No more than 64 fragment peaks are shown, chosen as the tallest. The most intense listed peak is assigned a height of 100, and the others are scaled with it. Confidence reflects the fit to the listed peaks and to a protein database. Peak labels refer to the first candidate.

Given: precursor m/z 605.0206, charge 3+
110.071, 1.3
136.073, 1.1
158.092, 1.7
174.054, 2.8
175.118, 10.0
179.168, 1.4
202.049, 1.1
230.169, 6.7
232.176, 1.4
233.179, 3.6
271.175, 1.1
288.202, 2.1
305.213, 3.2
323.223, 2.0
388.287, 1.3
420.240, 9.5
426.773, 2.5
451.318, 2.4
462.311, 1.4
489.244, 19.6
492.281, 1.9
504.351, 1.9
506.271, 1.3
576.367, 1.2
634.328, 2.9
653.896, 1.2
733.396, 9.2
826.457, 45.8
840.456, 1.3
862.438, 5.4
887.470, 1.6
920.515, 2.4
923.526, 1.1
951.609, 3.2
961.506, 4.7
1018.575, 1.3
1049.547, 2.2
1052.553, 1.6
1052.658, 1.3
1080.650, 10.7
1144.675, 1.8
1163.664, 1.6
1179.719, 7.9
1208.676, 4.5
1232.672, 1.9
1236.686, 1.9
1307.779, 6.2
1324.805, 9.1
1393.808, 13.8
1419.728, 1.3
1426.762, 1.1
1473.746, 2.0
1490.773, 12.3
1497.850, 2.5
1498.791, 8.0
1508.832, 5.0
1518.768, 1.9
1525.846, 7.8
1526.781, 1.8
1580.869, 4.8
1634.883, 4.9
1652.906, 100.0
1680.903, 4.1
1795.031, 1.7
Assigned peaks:
ion	m/z
y(1)	175.118
y(2)	288.202
y(3)	506.271
y(4)	634.328
y(5)	733.396
y(6)	862.438
y(7)	961.506
y(8)	1393.808
b(1)	420.240
b(2)²⁺	426.773
b(3)	951.609
b(4)	1080.650
b(5)	1179.719
b(6)	1307.779
b(7)	1525.846
y(1)-NH3	158.092
y(2)-NH3	271.175
y(3)-NH3	489.244
a(4)	1052.658
a(7)	1497.850
cleaved tag	305.213
Suggested sequence: [TMTpro]-DK[TMTpro]VEVQW[Dioxidation]LR (very likely)
Mods: a TMTpro tag on the N-terminus, a TMTpro tag on K2 and dioxidation on W7; Precursor mass error: +0.5 ppm; Matched intensity: 33%; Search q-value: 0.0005; Protein match: Titin (Ttn, A2ASS6); Protein positions: 14727-14735; Observed mass: 1812.040 Da; Residues whose order the peaks leave open: none

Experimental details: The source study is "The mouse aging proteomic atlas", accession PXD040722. In terms of species, the sample is from Mus musculus. Conditions of this sample: strain: C57BL/6J; genotype: wild type; mixed in run: ages 6, 15, 24 and 30 months. Digested with trypsin. Which instrument? Orbitrap Fusion Lumos.